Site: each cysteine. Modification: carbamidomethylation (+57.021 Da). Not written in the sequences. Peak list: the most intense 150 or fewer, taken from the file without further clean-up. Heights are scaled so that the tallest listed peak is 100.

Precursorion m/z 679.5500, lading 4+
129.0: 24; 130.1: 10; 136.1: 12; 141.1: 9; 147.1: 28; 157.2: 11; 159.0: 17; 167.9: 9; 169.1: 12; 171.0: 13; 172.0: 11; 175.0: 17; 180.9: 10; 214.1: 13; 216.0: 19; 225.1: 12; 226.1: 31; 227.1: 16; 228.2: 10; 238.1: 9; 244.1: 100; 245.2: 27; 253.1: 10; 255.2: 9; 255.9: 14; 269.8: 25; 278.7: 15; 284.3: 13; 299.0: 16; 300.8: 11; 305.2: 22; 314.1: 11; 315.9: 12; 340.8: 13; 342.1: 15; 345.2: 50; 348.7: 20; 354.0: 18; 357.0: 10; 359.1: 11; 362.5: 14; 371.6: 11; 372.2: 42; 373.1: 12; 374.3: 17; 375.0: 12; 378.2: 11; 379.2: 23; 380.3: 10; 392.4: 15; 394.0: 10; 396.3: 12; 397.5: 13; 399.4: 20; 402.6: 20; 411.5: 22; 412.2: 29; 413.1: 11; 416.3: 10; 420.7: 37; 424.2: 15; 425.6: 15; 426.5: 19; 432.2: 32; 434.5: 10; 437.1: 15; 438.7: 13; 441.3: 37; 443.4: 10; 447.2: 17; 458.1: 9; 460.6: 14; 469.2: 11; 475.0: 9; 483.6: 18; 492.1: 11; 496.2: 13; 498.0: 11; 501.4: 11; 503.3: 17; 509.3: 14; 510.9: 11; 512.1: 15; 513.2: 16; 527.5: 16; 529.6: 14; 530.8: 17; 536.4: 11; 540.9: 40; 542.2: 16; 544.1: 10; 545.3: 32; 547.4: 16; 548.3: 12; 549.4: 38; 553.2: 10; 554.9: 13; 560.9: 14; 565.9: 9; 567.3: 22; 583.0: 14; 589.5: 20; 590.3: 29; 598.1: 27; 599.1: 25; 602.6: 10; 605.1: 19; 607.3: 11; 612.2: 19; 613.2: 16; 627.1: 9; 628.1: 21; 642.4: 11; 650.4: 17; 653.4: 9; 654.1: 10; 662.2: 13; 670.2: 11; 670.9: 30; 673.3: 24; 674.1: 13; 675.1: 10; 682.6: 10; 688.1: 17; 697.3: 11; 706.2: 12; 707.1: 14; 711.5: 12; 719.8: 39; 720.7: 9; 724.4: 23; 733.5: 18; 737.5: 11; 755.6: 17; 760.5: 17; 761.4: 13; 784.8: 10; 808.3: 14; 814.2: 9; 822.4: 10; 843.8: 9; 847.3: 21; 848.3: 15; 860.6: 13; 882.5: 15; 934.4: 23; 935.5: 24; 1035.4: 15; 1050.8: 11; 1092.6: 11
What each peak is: y1 at 147.1, y3 at 345.2, y4 at 432.2, y5 at 545.3, y6 at 673.3, y8 at 847.3, y9 at 934.4, y10 at 1035.4, y11 at 1092.6, b3 at 372.2, b7 at 822.4, b10++ at 540.9, b13++ at 719.8, b11-H3PO4++ at 549.4, y1-H2O or a1 at 129.0, b2-H2O or y2-H2O at 226.1, y2 or b2 at 244.1, b3 13C at 373.1, y8 13C at 848.3
Peptide candidates: {"RSKS[Phospho]PADSGNDQDANGTSSSQLSTPK": 0.90}
Calculated monoisotopic mass: 2714.1781 Da
Error: -2.6 ppm
Bond coverage: 13 of 25
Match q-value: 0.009
Neutral mass: 2714.171 Da

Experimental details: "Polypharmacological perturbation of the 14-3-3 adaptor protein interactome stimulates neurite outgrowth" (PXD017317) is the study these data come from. Sample organism: Rattus norvegicus. The sample: material: cortical neuron lysate; time: 7 days in vitro; extract: GST-14-3-3 epsilon pull-down. Enzyme used for proteolysis: trypsin. Spectra were acquired on Orbitrap Fusion. Low-resolution MS/MS; allow 0.5 m/z on fragment masses.